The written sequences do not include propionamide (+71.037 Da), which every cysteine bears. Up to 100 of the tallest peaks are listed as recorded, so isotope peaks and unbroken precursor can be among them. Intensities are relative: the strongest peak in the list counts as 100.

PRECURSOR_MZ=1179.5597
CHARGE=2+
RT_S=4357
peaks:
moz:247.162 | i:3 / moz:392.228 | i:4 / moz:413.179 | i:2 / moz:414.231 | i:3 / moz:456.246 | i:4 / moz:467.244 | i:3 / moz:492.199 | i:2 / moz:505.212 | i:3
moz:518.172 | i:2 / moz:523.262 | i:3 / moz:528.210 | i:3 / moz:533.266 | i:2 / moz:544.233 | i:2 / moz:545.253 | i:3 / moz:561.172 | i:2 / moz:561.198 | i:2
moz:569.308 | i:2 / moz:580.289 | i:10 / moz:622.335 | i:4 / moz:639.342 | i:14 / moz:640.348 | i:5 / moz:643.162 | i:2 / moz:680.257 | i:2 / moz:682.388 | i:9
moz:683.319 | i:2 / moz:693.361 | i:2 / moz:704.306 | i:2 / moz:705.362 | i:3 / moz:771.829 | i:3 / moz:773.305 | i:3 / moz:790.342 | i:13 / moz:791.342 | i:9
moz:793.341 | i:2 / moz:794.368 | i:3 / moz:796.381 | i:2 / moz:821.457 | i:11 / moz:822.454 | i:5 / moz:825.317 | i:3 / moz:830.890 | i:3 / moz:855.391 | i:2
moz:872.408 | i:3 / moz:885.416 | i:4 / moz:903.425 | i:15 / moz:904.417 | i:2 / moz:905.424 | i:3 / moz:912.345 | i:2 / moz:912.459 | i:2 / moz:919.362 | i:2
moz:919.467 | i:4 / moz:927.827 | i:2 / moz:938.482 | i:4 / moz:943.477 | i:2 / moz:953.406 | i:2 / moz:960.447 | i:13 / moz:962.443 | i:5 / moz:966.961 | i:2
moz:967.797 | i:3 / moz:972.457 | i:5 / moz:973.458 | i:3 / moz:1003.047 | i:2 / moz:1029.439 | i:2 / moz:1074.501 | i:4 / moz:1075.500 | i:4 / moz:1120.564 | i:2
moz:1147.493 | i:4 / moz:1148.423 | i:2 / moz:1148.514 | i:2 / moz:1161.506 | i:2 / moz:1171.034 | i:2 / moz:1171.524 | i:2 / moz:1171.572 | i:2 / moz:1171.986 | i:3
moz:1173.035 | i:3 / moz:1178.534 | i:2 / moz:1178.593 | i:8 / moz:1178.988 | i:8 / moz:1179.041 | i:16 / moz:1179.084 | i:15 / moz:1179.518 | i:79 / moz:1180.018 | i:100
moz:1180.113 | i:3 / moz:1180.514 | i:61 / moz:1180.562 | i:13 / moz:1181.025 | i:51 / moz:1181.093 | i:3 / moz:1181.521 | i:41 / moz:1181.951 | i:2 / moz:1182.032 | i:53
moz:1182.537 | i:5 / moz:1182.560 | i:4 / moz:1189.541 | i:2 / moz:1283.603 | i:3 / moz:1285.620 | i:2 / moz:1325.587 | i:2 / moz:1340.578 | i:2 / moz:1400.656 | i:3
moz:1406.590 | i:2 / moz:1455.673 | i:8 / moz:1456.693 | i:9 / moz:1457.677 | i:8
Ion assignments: -
Candidate sequences: none found
Neutral mass: 2357.105 Da

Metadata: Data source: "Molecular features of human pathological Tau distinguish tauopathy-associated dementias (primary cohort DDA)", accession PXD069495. The sample derives from Homo sapiens. Conditions of this sample: material: cerebral cortex; clinical group: chronic traumatic encephalopathy; extract: sarkosyl-insoluble fraction. Proteolytic enzyme: trypsin. Instrument used: timsTOF Pro.